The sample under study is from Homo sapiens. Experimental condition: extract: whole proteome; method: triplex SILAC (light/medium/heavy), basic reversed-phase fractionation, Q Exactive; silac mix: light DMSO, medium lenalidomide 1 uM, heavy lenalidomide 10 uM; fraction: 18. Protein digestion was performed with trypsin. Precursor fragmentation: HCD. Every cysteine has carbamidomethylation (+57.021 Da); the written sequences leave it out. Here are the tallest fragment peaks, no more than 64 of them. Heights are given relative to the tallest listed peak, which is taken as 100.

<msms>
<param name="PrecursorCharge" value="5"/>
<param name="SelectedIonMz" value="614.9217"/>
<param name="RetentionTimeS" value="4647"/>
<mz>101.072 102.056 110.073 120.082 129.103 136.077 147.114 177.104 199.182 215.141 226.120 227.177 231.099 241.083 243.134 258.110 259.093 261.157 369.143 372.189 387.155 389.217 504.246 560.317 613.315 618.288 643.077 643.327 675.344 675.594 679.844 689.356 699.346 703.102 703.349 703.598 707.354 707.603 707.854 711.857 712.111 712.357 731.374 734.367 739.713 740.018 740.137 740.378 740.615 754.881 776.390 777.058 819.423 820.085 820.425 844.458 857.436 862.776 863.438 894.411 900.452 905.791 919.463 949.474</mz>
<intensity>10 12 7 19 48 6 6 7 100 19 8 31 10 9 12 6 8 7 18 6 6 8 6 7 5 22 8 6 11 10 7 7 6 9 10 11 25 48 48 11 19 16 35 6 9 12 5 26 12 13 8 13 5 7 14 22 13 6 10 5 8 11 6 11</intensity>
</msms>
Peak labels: 101.072: imm(Q); 102.056: imm(E); 110.073: imm(H); 120.082: imm(F); 129.103: y1-H2O; 147.114: y1; 199.182: a2; 227.177: b2; 261.157: y2; 369.143: internal EEQ-H2O; 372.189: y3-NH3; 387.155: internal EEQ; 389.217: y3; 504.246: y4; 560.317: y9(2+); 613.315: b5; 618.288: y5; 689.356: y11(2+); 731.374: y6; 739.713: y18(3+); 754.881: y12(2+); 820.085: y20(3+); 820.425: y20(3+) iso1; 844.458: y7; 862.776: y21(3+); 905.791: y22(3+); 919.463: y15(2+)
Peptide: LLEEQLQHEISNKMEEFKILNDQNK [99%]
Calculated mass: 3069.5441 Da; Precursor error: +9.1 ppm; Matched intensity: 49%; Cleavages seen: 16 of 24; Source protein: Kinectin (KTN1, Q86UP2); Residues: 684-708; Species: Homo sapiens; Order not shown by the fragments: L6-Q7, H8-I10, S11-K13, F17-K18